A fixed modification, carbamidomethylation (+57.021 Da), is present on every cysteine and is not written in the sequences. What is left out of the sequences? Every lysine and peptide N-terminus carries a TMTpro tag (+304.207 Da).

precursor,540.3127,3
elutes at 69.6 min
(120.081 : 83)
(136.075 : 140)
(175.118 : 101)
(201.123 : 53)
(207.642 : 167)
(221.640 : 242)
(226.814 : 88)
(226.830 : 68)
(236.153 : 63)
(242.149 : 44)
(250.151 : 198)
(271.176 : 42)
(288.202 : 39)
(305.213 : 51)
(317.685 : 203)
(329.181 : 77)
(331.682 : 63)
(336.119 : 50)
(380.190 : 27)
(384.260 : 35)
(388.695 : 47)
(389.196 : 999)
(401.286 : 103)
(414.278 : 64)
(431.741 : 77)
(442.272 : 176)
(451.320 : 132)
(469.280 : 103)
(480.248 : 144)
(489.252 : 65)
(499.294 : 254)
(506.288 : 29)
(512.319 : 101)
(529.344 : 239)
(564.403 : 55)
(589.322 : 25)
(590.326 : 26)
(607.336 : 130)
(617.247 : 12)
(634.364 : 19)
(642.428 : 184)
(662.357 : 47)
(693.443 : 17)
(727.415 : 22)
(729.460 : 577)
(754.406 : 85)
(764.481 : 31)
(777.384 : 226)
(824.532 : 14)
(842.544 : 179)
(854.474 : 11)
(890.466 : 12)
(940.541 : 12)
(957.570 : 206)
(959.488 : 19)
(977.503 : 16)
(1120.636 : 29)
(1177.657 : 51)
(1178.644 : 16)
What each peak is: 175.118 [y1 +R]; 288.202 [y2 +L]; 401.286 [y3 +I]; 529.344 [y4 +Q]; 642.428 [y5 +I]; 729.460 [y6 +S]; 842.544 [y7 +I]; 957.570 [y8 +D]; 1120.636 [y9 +Y]; 1177.657 [y10 +G]; 442.272 [b1 +H]; 221.640 [b1²⁺]; 499.294 [b2 +G]; 250.151 [b2²⁺]; 662.357 [b3 +Y]; 331.682 [b3²⁺]; 777.384 [b4 +D]; 389.196 [b4²⁺]; 890.466 [b5 +I]; 977.503 [b6 +S]; 489.252 [b6²⁺]; 271.176 [y2-NH3]; 384.260 [y3-NH3]; 512.319 [y4-NH3]; 824.532 [y7-H2O]; 940.541 [y8-NH3]; 380.190 [b4-H2O²⁺]; 959.488 [b6-H2O]; 480.248 [b6-H2O²⁺]; 414.278 [a1]; 634.364 [a3]; 201.123 [internal IS]; 242.149 [internal IQ]; 329.181 [internal SIQ]; 336.119 [internal GYD]; 136.075 [imm. Y]; 305.213 [intact tag]
Rank 1: HGYDISIQILR
Confidence in the match: 99%
Modifications: only the fixed ones | Monoisotopic mass: 1617.9163 Da | Precursor error: -0.0 ppm | Share of listed intensity explained: 77% | Bond coverage: 10 of 10 | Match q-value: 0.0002 | Species: Bdellovibrio bacteriovorus | Order not fixed by the main ion series: none
Looks chimeric with: SNTFVAELK, 3+, precursor 539.65. Ions: 451.320 [y1]; 506.288 [b2]; 564.403 [y2]; 607.336 [b3]; 693.443 [y3]; 754.406 [b4]; 764.481 [y4]

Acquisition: The sample was taken from Bdellovibrio bacteriovorus HD100. Sample conditions: strain: HD100 and K-12 MG1655; material: cell pellet; genotype: wild type; medium: Ca/HEPES buffer. Cleavage enzyme: trypsin. The peptides were measured on Orbitrap Fusion Lumos.